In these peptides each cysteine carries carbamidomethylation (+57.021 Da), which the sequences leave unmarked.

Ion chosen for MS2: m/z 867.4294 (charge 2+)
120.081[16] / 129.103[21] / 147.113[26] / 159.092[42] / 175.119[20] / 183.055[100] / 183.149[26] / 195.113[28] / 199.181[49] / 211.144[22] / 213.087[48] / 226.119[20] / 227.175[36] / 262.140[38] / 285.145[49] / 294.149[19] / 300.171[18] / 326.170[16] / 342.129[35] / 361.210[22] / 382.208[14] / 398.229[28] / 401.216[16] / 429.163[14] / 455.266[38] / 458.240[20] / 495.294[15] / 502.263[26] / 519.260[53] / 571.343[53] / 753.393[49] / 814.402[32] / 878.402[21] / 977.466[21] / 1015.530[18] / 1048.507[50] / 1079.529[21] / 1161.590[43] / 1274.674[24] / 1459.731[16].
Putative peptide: LPDESLDSLLM[Oxidation]ELDK, probability 90%
Modifications: oxidation on M11
Elemental formula: C74H124N16O29S
Monoisotopic mass: 1732.8441 Da
Cleavages seen: 5 of 14
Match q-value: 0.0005
Observed mass: 1732.844 Da
Residues the ladder does not order: L1-P2, E4-L6, D7-L13
Peak identities: 129.103 y1-H2O+, 147.113 y1+, 183.149 a2+, 211.144 b2+, 262.140 y2+, 326.170 b3+, 1015.530 y9-CH4SO+, 1079.529 y9+

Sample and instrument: Organisms in this study: Spodoptera frugiperda and Trichoplusia ni. Sample conditions: strain: Sf21; material: cells; extract: tryptic peptides, high pH reversed-phase prefractionated; method: MaxQuant Andromeda peak list, HCD FTMS. Enzyme used for proteolysis: trypsin. Note that fragments of known charge are reported as if singly charged.